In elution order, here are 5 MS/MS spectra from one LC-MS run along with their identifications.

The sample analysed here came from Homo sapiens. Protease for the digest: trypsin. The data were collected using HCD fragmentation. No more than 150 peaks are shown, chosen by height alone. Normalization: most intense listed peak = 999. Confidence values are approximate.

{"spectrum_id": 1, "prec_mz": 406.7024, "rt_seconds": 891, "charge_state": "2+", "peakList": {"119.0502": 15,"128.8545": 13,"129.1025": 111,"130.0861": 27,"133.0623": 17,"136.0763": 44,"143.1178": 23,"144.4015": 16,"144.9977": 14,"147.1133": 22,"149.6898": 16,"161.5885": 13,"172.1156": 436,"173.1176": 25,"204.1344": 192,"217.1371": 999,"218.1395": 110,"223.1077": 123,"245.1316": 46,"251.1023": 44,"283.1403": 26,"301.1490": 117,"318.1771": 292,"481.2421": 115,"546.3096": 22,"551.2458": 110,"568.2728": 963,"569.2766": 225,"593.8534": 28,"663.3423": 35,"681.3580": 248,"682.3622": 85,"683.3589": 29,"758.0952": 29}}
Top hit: MISYNGK (prob. 99%)
Calculated mass: 811.3898 Da
Matched intensity: 84%
Interpreted peaks: y1-H2O = 129.1025, y1-NH3 = 130.0861, imm. Y = 136.0763, y1 = 147.1133, y2 = 204.1344, a2 = 217.1371, a2 13C = 218.1395, SY-CO internal = 223.1077, b2 = 245.1316, SY internal = 251.1023, y3-NH3 = 301.1490, y3 = 318.1771, y4 = 481.2421, y5-NH3 = 551.2458, y5 = 568.2728, y5 13C = 569.2766, y6-H2O = 663.3423, y6 = 681.3580, y6 13C = 682.3622

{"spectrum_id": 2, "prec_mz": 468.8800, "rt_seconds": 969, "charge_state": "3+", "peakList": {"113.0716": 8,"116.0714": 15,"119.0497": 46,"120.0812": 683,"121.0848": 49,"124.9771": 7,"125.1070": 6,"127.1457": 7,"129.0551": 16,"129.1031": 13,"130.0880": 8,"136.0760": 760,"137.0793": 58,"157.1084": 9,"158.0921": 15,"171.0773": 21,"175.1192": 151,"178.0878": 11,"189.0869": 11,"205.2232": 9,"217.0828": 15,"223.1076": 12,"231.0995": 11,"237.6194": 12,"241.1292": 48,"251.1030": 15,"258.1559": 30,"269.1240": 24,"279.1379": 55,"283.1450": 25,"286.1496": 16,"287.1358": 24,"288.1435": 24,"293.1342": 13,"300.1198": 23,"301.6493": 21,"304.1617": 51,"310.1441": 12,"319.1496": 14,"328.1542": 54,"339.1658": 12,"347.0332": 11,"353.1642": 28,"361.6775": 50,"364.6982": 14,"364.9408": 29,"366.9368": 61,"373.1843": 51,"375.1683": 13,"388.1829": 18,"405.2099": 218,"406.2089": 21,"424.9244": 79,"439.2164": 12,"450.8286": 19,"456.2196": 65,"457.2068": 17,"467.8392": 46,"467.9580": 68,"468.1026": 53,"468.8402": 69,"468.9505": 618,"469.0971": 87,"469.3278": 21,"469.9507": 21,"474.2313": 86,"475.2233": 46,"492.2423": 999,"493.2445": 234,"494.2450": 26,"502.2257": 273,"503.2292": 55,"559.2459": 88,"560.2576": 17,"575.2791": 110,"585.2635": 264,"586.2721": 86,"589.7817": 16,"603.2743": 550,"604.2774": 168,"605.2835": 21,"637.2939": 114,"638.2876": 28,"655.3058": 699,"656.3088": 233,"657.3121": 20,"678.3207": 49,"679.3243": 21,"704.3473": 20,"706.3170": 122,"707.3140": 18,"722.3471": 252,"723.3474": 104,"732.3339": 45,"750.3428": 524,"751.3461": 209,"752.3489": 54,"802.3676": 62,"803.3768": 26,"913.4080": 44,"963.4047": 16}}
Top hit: TRDETFYSTER (prob. 90%)
Calculated mass: 1403.6317 Da
Matched intensity: 78%
Interpreted peaks: imm. F = 120.0812, imm. F 13C = 121.0848, imm. Y = 136.0760, imm. Y 13C = 137.0793, y1-H2O = 157.1084, y1-NH3 = 158.0921, ST-H2O internal = 171.0773, y1 = 175.1192, b3-H2O(2+) = 178.0878, ST internal = 189.0869, YS-CO internal = 223.1076, ET internal = 231.0995, y4-H2O(2+) = 237.6194, b2-NH3 = 241.1292, YS internal = 251.1030, b2 = 258.1559, y2-H2O = 286.1496, y2-NH3 = 287.1358, b5-H2O(2+) = 293.1342, y2 = 304.1617, y5-H2O(2+) = 319.1496, y5(2+) = 328.1542, b3 = 373.1843, y3-NH3 = 388.1829, y3 = 405.2099, b7(2+) = 457.2068, y4-H2O = 474.2313, y4 = 492.2423, y4 13C = 493.2445, y4 13C2 = 494.2450, b4 = 502.2257, b4 13C = 503.2292, a5 = 575.2791, b5-H2O = 585.2635, b5-H2O 13C = 586.2721, b5 = 603.2743, b5 13C = 604.2774, b5 13C2 = 605.2835, y5-H2O = 637.2939, y5 = 655.3058, y5 13C = 656.3088, y5 13C2 = 657.3121, a6 = 722.3471, a6 13C = 723.3474, b6-H2O = 732.3339, b6 = 750.3428, b6 13C = 751.3461, b6 13C2 = 752.3489, y6 = 802.3676, y6 13C = 803.3768, b7 = 913.4080

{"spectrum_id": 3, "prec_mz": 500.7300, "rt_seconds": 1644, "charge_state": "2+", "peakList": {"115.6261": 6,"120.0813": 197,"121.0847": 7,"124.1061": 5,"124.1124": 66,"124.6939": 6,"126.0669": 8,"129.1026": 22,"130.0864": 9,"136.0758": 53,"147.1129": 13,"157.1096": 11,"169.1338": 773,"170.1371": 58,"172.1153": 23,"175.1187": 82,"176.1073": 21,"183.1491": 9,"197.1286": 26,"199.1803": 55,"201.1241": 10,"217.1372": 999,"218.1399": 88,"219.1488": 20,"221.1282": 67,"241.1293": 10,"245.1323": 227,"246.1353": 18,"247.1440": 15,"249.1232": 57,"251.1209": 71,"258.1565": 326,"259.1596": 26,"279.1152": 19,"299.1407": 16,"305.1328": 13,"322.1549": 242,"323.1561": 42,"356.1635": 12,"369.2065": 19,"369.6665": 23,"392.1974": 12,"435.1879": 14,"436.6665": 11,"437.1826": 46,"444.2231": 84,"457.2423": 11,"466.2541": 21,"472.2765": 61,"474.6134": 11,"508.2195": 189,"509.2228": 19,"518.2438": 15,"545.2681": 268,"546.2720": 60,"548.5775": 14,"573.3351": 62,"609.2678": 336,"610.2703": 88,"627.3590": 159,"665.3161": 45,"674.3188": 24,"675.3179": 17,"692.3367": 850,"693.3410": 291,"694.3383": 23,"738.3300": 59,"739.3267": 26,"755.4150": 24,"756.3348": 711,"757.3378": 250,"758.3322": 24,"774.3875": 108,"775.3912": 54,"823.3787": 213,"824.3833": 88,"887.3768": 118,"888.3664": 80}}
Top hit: IMFTADM[Oxidation]R (prob. 90%)
Calculated mass: 999.4518 Da
Matched intensity: 76%
Interpreted peaks: imm. F = 120.0813, imm. F 13C = 121.0847, y1-H2O = 157.1096, y1 = 175.1187, a2 = 217.1372, a2 13C = 218.1399, FT-CO internal = 221.1282, b2 = 245.1323, b2 13C = 246.1353, FT internal = 249.1232, MF-CO internal = 251.1209, y2-CH4SO = 258.1565, y2-CH4SO 13C = 259.1596, MF internal = 279.1152, y2 = 322.1549, y2 13C = 323.1561, y6-H2O(2+) = 369.6665, b3 = 392.1974, y7-H2O(2+) = 435.1879, y3 = 437.1826, y4-CH4SO = 444.2231, y4 = 508.2195, y4 13C = 509.2228, y5-CH4SO = 545.2681, y5-CH4SO 13C = 546.2720, y5 = 609.2678, y5 13C = 610.2703, y6-CH4SO = 692.3367, y6-CH4SO 13C = 693.3410, y6-CH4SO 13C2 = 694.3383, y6-H2O = 738.3300, y6-H2O 13C = 739.3267, y6 = 756.3348, y6 13C = 757.3378, y7-CH4SO = 823.3787, y7-CH4SO 13C = 824.3833, y7 = 887.3768

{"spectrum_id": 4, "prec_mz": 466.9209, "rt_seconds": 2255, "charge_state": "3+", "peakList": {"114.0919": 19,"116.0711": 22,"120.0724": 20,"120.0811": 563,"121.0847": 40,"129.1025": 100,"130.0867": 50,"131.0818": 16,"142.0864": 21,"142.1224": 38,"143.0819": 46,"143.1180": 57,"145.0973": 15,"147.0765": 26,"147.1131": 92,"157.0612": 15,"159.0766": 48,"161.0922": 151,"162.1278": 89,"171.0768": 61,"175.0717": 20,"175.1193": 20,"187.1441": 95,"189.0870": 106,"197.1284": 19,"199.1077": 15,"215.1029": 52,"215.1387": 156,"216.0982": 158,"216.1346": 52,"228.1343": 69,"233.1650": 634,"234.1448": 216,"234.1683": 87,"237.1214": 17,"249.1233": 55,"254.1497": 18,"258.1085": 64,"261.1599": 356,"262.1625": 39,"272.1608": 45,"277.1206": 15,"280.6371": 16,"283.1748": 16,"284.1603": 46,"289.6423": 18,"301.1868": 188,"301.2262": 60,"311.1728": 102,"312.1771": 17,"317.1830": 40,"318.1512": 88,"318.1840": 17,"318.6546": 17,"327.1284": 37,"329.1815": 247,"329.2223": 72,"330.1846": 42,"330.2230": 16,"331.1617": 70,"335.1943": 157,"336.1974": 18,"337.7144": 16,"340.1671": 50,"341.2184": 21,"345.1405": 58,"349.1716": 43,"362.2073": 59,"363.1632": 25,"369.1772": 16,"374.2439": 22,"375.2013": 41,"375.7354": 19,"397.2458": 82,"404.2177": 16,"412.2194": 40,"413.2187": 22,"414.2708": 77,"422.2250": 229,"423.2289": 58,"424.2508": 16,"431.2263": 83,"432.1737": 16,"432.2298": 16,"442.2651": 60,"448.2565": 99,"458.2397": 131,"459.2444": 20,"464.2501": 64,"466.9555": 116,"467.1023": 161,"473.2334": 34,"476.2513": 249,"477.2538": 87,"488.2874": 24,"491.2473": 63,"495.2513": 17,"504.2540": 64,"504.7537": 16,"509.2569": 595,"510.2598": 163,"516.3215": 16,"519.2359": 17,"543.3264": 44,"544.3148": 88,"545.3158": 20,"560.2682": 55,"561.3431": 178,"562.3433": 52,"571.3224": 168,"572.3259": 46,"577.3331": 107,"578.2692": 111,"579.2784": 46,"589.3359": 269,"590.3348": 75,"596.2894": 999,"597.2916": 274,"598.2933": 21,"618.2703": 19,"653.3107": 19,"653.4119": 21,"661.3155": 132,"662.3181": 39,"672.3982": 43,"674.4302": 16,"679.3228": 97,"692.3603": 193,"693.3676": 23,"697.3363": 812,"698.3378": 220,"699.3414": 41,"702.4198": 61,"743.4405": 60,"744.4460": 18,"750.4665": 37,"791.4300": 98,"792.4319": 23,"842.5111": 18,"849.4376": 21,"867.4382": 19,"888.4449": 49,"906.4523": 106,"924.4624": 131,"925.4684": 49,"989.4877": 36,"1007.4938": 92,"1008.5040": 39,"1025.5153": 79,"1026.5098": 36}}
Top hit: LFITGGITSSSTSK (prob. 99%)
Calculated mass: 1397.7402 Da
Matched intensity: 68%
Interpreted peaks: imm. F = 120.0811, imm. F 13C = 121.0847, y1-H2O = 129.1025, y1-NH3 = 130.0867, TG-CO internal = 131.0818, SS-CO internal = 147.0765, y1 = 147.1131, SS-H2O internal = 157.0612, TG internal = 159.0766, TS-CO internal = 161.0922, TS-H2O internal = 171.0768, SS internal = 175.0717, IT-CO internal = 187.1441, TS internal = 189.0870, IT-H2O internal = 197.1284, IT internal = 215.1387, TGG internal = 216.0982, y2-H2O = 216.1346, GGI internal = 228.1343, a2 = 233.1650, y2 = 234.1448, a2 13C = 234.1683, ITG-H2O internal = 254.1497, b2 = 261.1599, b2 13C = 262.1625, ITG internal = 272.1608, y6-H2O(2+) = 289.6423, y3-H2O = 317.1830, y3-H2O 13C = 318.1840, ITGG internal = 329.1815, ITGG internal 13C = 330.1846, y3 = 335.1943, y3 13C = 336.1974, y7-H2O(2+) = 340.1671, y7(2+) = 349.1716, FIT internal = 362.2073, b3 = 374.2439, y4-H2O = 404.2177, y4 = 422.2250, y4 13C = 423.2289, y5-H2O = 491.2473, y11-H2O(2+) = 504.2540, y11-H2O(2+) 13C = 504.7537, y5 = 509.2569, y5 13C = 510.2598, a6 = 561.3431, a6 13C = 562.3433, b6-H2O = 571.3224, b6-H2O 13C = 572.3259, b6 = 589.3359, b6 13C = 590.3348, y6 = 596.2894, y6 13C = 597.2916, y6 13C2 = 598.2933, y7-H2O = 679.3228, y7 = 697.3363, y7 13C = 698.3378, y7 13C2 = 699.3414, b7 = 702.4198, y9-H2O = 849.4376, y9 = 867.4382, y10-H2O = 906.4523, y10 = 924.4624, y10 13C = 925.4684, y11-H2O = 1007.4938, y11-H2O 13C = 1008.5040, y11 = 1025.5153, y11 13C = 1026.5098

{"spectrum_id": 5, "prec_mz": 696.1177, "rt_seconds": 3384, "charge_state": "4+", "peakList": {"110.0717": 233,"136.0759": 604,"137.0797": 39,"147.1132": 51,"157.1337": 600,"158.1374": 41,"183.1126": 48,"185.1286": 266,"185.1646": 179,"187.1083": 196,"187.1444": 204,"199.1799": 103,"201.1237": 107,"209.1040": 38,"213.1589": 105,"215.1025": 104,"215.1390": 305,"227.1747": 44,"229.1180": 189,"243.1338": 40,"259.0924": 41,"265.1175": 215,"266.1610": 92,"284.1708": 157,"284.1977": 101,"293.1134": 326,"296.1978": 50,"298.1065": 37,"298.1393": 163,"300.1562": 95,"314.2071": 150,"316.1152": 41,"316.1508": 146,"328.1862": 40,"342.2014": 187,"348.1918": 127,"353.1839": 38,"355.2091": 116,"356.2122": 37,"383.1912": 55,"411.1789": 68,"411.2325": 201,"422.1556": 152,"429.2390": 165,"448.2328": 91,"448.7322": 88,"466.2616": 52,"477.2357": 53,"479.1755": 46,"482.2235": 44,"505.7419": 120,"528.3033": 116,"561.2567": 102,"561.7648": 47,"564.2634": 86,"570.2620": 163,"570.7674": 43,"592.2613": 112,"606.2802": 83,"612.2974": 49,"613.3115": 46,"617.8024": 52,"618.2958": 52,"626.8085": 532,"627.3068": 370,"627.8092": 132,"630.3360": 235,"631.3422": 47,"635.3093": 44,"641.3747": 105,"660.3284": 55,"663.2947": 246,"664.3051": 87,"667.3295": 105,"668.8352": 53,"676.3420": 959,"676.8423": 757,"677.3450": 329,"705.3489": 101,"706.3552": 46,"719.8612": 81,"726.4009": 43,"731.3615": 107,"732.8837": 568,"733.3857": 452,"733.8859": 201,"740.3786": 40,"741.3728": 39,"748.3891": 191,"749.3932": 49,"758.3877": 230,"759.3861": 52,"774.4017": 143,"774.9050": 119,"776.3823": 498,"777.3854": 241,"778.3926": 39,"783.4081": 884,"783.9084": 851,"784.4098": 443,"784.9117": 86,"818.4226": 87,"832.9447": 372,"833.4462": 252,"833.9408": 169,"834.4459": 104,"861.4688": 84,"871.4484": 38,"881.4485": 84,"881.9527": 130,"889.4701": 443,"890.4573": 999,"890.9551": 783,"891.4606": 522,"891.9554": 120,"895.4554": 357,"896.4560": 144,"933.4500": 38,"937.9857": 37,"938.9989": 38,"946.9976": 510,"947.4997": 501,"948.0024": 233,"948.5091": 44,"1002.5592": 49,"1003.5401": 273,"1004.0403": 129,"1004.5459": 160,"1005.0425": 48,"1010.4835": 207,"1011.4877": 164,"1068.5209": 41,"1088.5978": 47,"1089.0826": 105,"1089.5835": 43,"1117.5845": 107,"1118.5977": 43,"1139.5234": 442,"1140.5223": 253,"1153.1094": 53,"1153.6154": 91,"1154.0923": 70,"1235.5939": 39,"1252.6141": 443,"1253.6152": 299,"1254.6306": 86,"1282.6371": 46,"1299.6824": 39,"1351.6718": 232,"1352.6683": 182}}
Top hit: ALYEEGLLLDVTLVIEDHQFQAHK (prob. 99%)
Calculated mass: 2780.4385 Da
Matched intensity: 91%
Interpreted peaks: imm. H = 110.0717, imm. Y = 136.0759, imm. Y 13C = 137.0797, y1 = 147.1132, a2 = 157.1337, a2 13C = 158.1374, VT-H2O internal = 183.1126, b2 = 185.1286, LV-CO internal = 185.1646, DV-CO internal = 187.1083, TL-CO internal = 187.1444, LL-CO internal = 199.1799, VT internal = 201.1237, AH internal = 209.1040, LV internal = 213.1589, DV internal = 215.1025, TL internal = 215.1390, LL internal = 227.1747, LD internal = 229.1180, IE internal = 243.1338, EE internal = 259.0924, YE-CO internal = 265.1175, y2-H2O = 266.1610, y2 = 284.1708, GLL internal = 284.1977, YE internal = 293.1134, VTL-H2O internal = 296.1978, DVT-H2O internal = 298.1393, EGL internal = 300.1562, VTL internal = 314.2071, EEG internal = 316.1152, DVT internal = 316.1508, LDV internal = 328.1862, LLD internal = 342.2014, b3 = 348.1918, y3 = 355.2091, y3 13C = 356.2122, YEE internal = 422.1556, y7(2+) = 448.2328, y7(2+) 13C = 448.7322, b4 = 477.2357, YEEG internal = 479.1755, y8(2+) = 505.7419, y9-H2O(2+) = 561.2567, y9(2+) = 570.2620, y9(2+) 13C = 570.7674, b5 = 606.2802, y5-NH3 = 613.3115, y10-H2O(2+) = 617.8024, y10-NH3(2+) = 618.2958, y10(2+) = 626.8085, y10(2+) 13C = 627.3068, y10(2+) 13C2 = 627.8092, y5 = 630.3360, y5 13C = 631.3422, b6 = 663.2947, y11-H2O(2+) = 667.3295, y11(2+) = 676.3420, y11(2+) 13C = 676.8423, y11(2+) 13C2 = 677.3450, y12(2+) = 732.8837, y12(2+) 13C = 733.3857, y12(2+) 13C2 = 733.8859, y6-NH3 = 741.3728, a7 = 748.3891, a7 13C = 749.3932, y6 = 758.3877, y6 13C = 759.3861, y13-H2O(2+) = 774.4017, y13-H2O(2+) 13C = 774.9050, b7 = 776.3823, b7 13C = 777.3854, b7 13C2 = 778.3926, y13(2+) = 783.4081, y13(2+) 13C = 783.9084, y13(2+) 13C2 = 784.4098, y13(2+) 13C3 = 784.9117, y14(2+) = 832.9447, y14(2+) 13C = 833.4462, y14(2+) 13C2 = 833.9408, y14(2+) 13C3 = 834.4459, a8 = 861.4688, b8-H2O = 871.4484, y15-H2O(2+) = 881.4485, y15-NH3(2+) = 881.9527, b8 = 889.4701, y15(2+) = 890.4573, y15(2+) 13C = 890.9551, y15(2+) 13C2 = 891.4606, y15(2+) 13C3 = 891.9554, y7 = 895.4554, y7 13C = 896.4560, y16-H2O(2+) = 937.9857, y16(2+) = 946.9976, y16(2+) 13C = 947.4997, y16(2+) 13C2 = 948.0024, y16(2+) 13C3 = 948.5091, b9 = 1002.5592, y17(2+) = 1003.5401, y17(2+) 13C = 1004.0403, y17(2+) 13C2 = 1004.5459, y17(2+) 13C3 = 1005.0425, y8 = 1010.4835, y8 13C = 1011.4877, y19(2+) = 1088.5978, a10 = 1089.5835, b10 = 1117.5845, b10 13C = 1118.5977, y9 = 1139.5234, y9 13C = 1140.5223, y20(2+) = 1153.1094, y20(2+) 13C = 1153.6154, y10-NH3 = 1235.5939, y10 = 1252.6141, y10 13C = 1253.6152, b12-H2O = 1299.6824, y11 = 1351.6718, y11 13C = 1352.6683